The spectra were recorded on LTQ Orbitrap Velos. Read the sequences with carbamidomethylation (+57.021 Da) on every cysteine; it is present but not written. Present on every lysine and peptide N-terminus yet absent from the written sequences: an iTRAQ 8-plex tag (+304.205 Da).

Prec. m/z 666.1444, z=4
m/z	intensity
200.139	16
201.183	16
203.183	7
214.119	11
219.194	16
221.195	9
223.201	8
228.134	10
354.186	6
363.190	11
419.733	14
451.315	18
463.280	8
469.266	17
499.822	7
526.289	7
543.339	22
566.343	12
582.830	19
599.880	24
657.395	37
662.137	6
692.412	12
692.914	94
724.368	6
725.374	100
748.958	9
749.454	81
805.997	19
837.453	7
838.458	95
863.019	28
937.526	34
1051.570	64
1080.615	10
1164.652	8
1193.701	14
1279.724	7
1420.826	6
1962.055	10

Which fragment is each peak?
200.139  int NI-28
214.119  int VN
228.134  int NI
451.315  y1
463.280  b2
499.822  y3^2
543.339  y4^2
566.343  y2
599.880  y5^2
657.395  y6^2
692.914  y7^2
725.374  b4
749.454  y8^2
805.997  y9^2
838.458  b5
863.019  y10^2
937.526  b6
1051.570  b7
1164.652  b8

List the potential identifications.
GTFDLVNILADLSKDK, almost certain

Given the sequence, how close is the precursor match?
The expected m/z is 666.1452, making the error -1.2 ppm.

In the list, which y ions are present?
y1, y2, y3, y4, y5, y6, y7, y8, y9 and y10.